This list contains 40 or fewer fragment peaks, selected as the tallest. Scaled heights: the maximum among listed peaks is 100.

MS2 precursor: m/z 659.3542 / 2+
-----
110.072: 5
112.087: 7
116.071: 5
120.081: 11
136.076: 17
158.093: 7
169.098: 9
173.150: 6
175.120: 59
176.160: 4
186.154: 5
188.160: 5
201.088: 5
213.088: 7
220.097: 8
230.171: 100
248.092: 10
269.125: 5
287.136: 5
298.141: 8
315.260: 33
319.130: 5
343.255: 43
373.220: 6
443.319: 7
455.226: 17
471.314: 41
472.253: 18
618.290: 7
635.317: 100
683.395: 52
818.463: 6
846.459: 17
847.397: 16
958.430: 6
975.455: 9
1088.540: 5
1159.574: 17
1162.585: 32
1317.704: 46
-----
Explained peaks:
112.087: imm. R-NH3
136.076: imm. Y
158.093: y(1)-NH3
169.098: int. PA
175.120: y(1)
201.088: int. AE
213.088: int. PD
230.171: tag ion
287.136: y(2)-NH3
298.141: int. PAE
315.260: a(1)
343.255: b(1)
443.319: a(2)
455.226: y(4)-NH3
471.314: b(2)
472.253: y(4)
618.290: y(5)-NH3
635.317: y(5)
683.395: b(4)
818.463: a(5)
846.459: b(5)
847.397: y(7)
958.430: y(8)-NH3
975.455: y(8)
1317.704: precursor
Hits:
* (+229.16)-IQPDYPAER (very high)
PTMs: a TMT 6/10/11-plex tag on the N-terminus
Elemental formula: C56[13C]4H93N14[15N]O18
Monoisotopic mass: 1316.6928 Da
Mass error: +0.8 ppm
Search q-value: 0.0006
Residues the ladder does not order: P3-D4, P6-E8

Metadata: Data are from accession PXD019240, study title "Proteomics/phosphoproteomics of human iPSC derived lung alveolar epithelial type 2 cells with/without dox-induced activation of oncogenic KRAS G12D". The analysed material came from Homo sapiens. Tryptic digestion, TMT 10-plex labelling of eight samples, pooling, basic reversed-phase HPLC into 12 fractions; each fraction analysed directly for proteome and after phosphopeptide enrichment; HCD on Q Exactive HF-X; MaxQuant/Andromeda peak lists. Conditions of this sample: strain: iPSC line with NKX2-1 GFP and SFTPC tdTomato reporters; material: iPSC-derived alveolar epithelial type 2 cells; genotype: doxycycline-inducible KRAS G12D in AAVS1; extract: whole proteome; tmt mix: doxycycline vs vehicle. The sample was digested using trypsin. The peptides were measured on Q Exactive HF-X. Fragment peaks have been charge-reduced to 1+ wherever their charge could be determined.